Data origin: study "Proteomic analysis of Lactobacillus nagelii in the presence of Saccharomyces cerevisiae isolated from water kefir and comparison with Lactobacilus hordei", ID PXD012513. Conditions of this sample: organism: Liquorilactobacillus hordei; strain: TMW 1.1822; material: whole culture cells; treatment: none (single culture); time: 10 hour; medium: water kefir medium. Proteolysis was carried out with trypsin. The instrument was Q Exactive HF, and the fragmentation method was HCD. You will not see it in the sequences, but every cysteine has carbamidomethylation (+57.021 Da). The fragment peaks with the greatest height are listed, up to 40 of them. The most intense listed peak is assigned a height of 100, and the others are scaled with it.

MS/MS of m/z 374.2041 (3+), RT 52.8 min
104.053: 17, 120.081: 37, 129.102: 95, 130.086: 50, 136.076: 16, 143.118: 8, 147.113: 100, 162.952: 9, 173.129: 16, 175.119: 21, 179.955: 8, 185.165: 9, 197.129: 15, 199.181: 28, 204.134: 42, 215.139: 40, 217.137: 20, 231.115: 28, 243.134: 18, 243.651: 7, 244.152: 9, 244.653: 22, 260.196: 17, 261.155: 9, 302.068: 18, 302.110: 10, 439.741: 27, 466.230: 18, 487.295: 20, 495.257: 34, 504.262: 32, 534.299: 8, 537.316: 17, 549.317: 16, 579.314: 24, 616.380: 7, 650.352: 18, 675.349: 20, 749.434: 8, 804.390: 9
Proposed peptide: LEELRFEGK 99%
Modifications: none
Monoisotopic mass: 1119.5924 Da
Matched intensity: 52%
Cleavages seen: 5 of 8
Source protein: Alpha/beta hydrolase fold-3 domain-containing protein (BSQ49_08000, A0A3Q8CZH3)
Location: 224-232
Measured neutral mass: 1119.590 Da
Residues the ladder does not order: L4-E7
Ions assigned: 120.081 Imm-F | 129.102 y1-H2O | 130.086 y1-NH3 | 147.113 y1 | 204.134 y2 | 215.139 a2 | 243.134 b2 | 439.741 y7^2 | 495.257 y8-H2O^2 | 504.262 y8^2 | 749.434 y6